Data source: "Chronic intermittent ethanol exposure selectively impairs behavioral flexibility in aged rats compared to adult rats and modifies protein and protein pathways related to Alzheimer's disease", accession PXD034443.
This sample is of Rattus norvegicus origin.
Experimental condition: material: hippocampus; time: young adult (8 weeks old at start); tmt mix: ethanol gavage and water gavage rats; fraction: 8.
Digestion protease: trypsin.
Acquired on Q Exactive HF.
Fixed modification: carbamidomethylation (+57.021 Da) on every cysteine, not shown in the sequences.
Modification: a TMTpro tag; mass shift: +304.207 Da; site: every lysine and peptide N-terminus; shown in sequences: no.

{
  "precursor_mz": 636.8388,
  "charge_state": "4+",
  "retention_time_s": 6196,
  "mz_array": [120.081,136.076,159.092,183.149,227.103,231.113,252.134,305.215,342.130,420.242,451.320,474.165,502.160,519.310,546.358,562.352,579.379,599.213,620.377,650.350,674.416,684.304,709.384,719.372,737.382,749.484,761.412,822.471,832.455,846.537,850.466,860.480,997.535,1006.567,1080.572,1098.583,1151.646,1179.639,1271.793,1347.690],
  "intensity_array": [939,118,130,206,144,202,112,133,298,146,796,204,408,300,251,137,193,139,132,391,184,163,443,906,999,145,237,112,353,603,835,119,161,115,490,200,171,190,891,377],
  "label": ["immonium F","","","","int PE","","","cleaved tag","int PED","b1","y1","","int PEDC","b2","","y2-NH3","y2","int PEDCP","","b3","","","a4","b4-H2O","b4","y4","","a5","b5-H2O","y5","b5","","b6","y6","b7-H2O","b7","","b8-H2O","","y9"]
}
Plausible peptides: {"DVMSLFTVPEDCPIGQK": "almost certain"}
Theoretical neutral mass: 2543.3261 Da; Error: +0.0 ppm; Explained intensity: 76%; Cleavages seen: 13 of 16